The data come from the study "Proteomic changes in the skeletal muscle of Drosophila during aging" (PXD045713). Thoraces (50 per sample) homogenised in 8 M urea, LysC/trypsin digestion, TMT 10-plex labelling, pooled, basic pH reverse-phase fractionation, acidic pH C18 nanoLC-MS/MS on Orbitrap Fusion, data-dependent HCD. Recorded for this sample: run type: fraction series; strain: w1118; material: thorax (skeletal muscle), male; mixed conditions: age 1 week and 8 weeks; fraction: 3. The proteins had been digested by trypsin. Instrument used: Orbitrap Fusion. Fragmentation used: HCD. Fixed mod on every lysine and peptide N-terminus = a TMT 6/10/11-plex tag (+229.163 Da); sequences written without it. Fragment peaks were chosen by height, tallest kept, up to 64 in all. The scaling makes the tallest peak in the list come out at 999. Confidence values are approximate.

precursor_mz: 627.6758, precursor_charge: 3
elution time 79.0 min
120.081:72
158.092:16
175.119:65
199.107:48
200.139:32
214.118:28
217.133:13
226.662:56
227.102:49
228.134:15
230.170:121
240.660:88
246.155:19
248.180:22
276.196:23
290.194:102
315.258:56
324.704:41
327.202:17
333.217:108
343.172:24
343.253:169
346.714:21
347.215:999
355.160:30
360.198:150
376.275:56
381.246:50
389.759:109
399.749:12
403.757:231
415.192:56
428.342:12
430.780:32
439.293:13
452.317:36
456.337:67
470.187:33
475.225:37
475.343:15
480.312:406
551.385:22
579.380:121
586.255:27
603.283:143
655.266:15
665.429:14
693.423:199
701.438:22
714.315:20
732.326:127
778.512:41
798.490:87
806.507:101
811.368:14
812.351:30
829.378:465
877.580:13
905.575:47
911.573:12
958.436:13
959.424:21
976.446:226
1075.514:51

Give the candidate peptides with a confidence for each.
LHVNLVFPEQDNAR (confident, 99%)

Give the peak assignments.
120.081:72 [imm F]
158.092:16 [y1-NH3]
175.119:65 [y1]
199.107:48 [int PE-CO]
200.139:32 [int NL-CO]
214.118:28 [int VN]
217.133:13 [?]
226.662:56 [?]
227.102:49 [int PE]
228.134:15 [int NL]
230.170:121 [whole tag]
240.660:88 [b2^2]
246.155:19 [y2]
248.180:22 [?]
276.196:23 [?]
290.194:102 [b3^2]
315.258:56 [a1]
324.704:41 [?]
327.202:17 [int VNL]
333.217:108 [?]
343.172:24 [y3-NH3]
343.253:169 [b1]
346.714:21 [?]
347.215:999 [b4^2]
355.160:30 [int PEQ]
360.198:150 [y3]
376.275:56 [?]
381.246:50 [?]
389.759:109 [?]
399.749:12 [?]
403.757:231 [b5^2]
415.192:56 [y7^2]
428.342:12 [?]
430.780:32 [?]
439.293:13 [?]
452.317:36 [a2]
456.337:67 [?]
470.187:33 [int PEQD]
475.225:37 [y4]
475.343:15 [?]
480.312:406 [b2]
551.385:22 [a3]
579.380:121 [b3]
586.255:27 [y5-NH3]
603.283:143 [y5]
655.266:15 [int PEQDNA]
665.429:14 [a4]
693.423:199 [b4]
701.438:22 [?]
714.315:20 [y6-H2O]
732.326:127 [y6]
778.512:41 [a5]
798.490:87 [?]
806.507:101 [b5]
811.368:14 [y7-H2O]
812.351:30 [y7-NH3]
829.378:465 [y7]
877.580:13 [a6]
905.575:47 [b6]
911.573:12 [?]
958.436:13 [y8-H2O]
959.424:21 [y8-NH3]
976.446:226 [y8]
1075.514:51 [y9]

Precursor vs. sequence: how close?
The calculated m/z equals 627.6775; accordingly, the error equals -2.7 ppm.

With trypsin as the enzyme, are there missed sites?
No missed sites.

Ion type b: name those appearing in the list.
b1, b2, b3, b4, b5 and b6.

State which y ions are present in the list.
y1, y2, y3, y4, y5, y6, y7, y8 and y9.